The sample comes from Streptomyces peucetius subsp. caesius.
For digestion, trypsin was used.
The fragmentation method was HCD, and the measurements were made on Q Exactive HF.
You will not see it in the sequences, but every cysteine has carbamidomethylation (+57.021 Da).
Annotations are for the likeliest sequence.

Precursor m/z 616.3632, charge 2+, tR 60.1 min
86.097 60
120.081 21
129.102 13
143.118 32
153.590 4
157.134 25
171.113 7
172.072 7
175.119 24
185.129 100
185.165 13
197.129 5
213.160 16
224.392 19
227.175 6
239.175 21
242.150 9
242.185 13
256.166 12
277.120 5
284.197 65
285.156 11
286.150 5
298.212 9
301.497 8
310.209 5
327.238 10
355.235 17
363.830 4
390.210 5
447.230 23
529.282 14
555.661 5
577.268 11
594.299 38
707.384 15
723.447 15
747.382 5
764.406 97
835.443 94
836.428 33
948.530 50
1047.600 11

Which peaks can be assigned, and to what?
{"Imm-L/I": 86.097, "Imm-F": 120.081, "int. AV-CO": 143.118, "a2": 157.134, "int. AV": 171.113, "y1": 175.119, "b2": 185.129, "int. VL-CO": 185.165, "int. VL": 213.160, "int. LAG": 242.150, "b3": 284.197, "y2-NH3": 286.150, "int. AVLA": 355.235, "y3": 390.210, "y4": 447.230, "y5-NH3": 577.268, "y5": 594.299, "y6": 707.384, "y7-NH3": 747.382, "y7": 764.406, "y8": 835.443, "y9": 948.530, "y10": 1047.600}

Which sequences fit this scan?
LAVLAGIFGSQR
Match confidence: 0.99
Competing matches: none found

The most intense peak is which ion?
It is b2 at m/z 185.129: the first 2 residues (LA), charge 1+.